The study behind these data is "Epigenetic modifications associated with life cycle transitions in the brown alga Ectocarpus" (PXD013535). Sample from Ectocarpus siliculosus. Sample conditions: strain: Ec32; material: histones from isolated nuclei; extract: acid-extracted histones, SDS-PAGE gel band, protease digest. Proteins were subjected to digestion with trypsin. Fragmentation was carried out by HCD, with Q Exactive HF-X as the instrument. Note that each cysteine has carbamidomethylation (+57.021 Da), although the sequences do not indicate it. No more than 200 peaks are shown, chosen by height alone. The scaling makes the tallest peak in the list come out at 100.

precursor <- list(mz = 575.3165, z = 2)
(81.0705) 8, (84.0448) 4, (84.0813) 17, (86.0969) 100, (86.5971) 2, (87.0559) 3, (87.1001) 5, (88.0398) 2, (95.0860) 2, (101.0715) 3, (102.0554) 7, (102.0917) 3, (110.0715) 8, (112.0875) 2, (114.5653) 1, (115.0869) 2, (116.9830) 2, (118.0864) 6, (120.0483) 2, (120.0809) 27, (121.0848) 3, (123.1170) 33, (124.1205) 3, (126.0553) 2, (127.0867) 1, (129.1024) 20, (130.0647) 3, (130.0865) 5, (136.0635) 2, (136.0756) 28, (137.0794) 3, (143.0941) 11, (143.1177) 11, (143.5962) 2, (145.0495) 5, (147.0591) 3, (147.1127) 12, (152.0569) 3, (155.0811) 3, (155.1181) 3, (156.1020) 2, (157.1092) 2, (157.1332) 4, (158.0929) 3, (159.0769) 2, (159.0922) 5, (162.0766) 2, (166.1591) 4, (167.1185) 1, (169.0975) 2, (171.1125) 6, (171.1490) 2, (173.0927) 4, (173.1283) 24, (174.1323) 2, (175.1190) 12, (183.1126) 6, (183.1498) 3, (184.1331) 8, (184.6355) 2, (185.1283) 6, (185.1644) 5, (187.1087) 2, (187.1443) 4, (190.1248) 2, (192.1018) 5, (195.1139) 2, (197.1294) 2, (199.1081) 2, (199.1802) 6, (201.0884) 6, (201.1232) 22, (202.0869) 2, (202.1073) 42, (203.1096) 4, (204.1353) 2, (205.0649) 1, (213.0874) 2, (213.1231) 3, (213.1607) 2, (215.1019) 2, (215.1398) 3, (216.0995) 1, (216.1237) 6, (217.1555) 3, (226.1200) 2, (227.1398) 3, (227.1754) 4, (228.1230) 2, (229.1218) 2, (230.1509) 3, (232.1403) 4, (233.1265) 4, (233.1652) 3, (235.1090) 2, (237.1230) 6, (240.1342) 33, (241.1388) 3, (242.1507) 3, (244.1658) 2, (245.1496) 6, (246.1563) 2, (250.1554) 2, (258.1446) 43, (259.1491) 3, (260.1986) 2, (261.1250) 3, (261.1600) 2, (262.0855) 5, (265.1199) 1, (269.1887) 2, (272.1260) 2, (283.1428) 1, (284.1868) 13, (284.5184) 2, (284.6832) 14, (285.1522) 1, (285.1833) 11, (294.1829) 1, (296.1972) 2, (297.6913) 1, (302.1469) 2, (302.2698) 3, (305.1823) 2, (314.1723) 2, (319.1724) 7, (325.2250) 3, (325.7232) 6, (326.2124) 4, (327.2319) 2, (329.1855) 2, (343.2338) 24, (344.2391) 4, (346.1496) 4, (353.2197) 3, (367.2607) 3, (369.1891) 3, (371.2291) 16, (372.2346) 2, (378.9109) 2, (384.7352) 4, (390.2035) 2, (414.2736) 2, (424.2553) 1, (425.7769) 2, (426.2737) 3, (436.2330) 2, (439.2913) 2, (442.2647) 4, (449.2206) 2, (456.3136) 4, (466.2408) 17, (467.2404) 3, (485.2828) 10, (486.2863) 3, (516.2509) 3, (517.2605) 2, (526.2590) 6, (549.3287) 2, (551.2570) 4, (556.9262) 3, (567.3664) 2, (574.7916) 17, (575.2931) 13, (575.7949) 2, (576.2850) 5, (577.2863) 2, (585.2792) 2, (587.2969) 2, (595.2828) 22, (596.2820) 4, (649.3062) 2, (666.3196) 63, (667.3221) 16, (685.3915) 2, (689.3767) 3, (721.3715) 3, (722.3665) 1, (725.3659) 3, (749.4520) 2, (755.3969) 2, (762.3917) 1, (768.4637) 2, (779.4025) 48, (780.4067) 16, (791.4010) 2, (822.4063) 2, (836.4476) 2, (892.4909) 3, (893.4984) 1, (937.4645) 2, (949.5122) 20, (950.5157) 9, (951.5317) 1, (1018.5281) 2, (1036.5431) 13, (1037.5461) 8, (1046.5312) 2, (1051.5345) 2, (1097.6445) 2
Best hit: LSGLLAEFSGR, 99%
Modified residues: none; Precursor mass error: -0.5 ppm; Share of listed intensity explained: 52%; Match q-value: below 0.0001; Protein's organism: Ectocarpus siliculosus; Measured neutral mass: 1148.618 Da; Order not shown by the fragments: none
Peaks accounted for: y1 175.1190, y2 232.1403, y3 319.1724, y4 466.2408, y5 595.2828, y6 666.3196, y7 779.4025, y7^2 390.2035, y8 892.4909, y9 949.5122, y10 1036.5431, b2 201.1232, b3 258.1446, b4 371.2291, y1-H2O 157.1092, y1-NH3 158.0929, y3-NH3 302.1469, y10-H2O 1018.5281, b2-H2O 183.1126, b3-H2O 240.1342, b4-H2O 353.2197, a2 173.1283, a3 230.1509, a4 343.2338, internal GL-CO 143.1177, internal LA-CO 157.1332, internal GL 171.1125, internal AE-CO 173.0927, internal LA 185.1283, internal LL-CO 199.1802, internal AE 201.0884, internal LL 227.1754, internal FS 235.1090, internal LAE 314.1723, Imm-E-H2O 84.0448, Imm-L/I 86.0969, Imm-E 102.0554, Imm-R-NH3 112.0875, Imm-F 120.0809, Imm-L/I iso1 87.1001, Imm-F iso1 121.0848, a2 iso1 174.1323, b3-H2O iso1 241.1388, b3 iso1 259.1491, a4 iso1 344.2391, b4 iso1 372.2346, y4 iso1 467.2404, y5 iso1 596.2820, y6 iso1 667.3221, y7 iso1 780.4067, y8 iso1 893.4984, y9 iso1 950.5157, y10 iso1 1037.5461